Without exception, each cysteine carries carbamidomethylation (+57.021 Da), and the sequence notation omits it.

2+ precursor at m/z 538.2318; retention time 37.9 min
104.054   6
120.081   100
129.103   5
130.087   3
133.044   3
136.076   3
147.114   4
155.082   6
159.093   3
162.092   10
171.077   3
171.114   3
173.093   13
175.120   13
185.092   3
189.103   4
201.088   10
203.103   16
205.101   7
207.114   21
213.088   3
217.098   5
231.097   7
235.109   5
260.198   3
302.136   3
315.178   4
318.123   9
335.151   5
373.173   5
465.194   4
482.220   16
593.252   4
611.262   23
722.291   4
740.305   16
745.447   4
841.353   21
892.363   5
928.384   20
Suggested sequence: FSTEEFCR, 99%
Modifications: only the fixed ones
Formula: C46H66N12O16S
Calculated monoisotopic mass: 1074.4440 Da
Error: +4.6 ppm
Explained intensity: 74%
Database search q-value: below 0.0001
Observed mass: 1074.449 Da
Fragment ions:
104.054   6 <?>
120.081   100 <immonium F>
129.103   5 <?>
130.087   3 <?>
133.044   3 <immonium C(cam)>
136.076   3 <?>
147.114   4 <?>
155.082   6 <?>
159.093   3 <?>
162.092   10 <?>
171.077   3 <?>
171.114   3 <?>
173.093   13 <?>
175.120   13 <y1>
185.092   3 <?>
189.103   4 <?>
201.088   10 <?>
203.103   16 <internal TE-CO>
205.101   7 <?>
207.114   21 <a2>
213.088   3 <internal TE-H2O>
217.098   5 <b2-H2O>
231.097   7 <internal TE>
235.109   5 <b2>
260.198   3 <?>
302.136   3 <?>
315.178   4 <?>
318.123   9 <y2-NH3>
335.151   5 <y2>
373.173   5 <?>
465.194   4 <b4>
482.220   16 <y3>
593.252   4 <y4-H2O>
611.262   23 <y4>
722.291   4 <y5-H2O>
740.305   16 <y5>
745.447   4 <?>
841.353   21 <y6>
892.363   5 <?>
928.384   20 <y7>

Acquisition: Experimental condition: material: cell pellet. Digest: trypsin. Data were collected on Q Exactive.